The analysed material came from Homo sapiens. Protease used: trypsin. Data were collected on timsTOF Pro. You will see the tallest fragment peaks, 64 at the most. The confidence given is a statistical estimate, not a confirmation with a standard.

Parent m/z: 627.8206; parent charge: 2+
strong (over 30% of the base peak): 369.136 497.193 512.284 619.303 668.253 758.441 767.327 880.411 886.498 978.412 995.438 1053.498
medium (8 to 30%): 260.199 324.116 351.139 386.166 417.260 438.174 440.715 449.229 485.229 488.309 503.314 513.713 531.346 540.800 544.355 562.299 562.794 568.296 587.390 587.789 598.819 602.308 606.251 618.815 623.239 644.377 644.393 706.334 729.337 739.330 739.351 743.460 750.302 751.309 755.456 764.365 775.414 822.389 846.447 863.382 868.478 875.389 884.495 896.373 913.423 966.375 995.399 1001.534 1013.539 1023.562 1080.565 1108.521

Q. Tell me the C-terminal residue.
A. Lysine [K].

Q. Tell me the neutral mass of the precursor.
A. Mass (neutral) 1253.627 Da, computed as (m/z − 1.00728) × 2.

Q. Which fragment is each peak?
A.
260.199: y2
369.136: b3
440.715: b8 2+
488.309: y4
497.193: b4
512.284: y9 2+
540.800: y10 2+
618.815: parent-H2O 2+
619.303: parent-NH3 2+
668.253: b6
739.330: a7
750.302: b7-NH3
758.441: y7
767.327: b7
863.382: b8-NH3
880.411: b8
886.498: y8
978.412: b9-NH3
995.438: b9
1023.562: y9
1108.521: b10

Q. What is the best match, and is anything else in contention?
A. C(+71.04)GHQGNVLDIK
Reliability: very high, 99%

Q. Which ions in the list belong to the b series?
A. b3, b4, b6, b7, b8, b9 and b10.

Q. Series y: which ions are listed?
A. y2, y4, y7, y8, y9 and y10.

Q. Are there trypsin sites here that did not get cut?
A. Count: 0.

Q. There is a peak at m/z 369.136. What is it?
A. The ion observed at m/z 369.136 is b3. It represents the first 3 residues (CGH), charge 1+.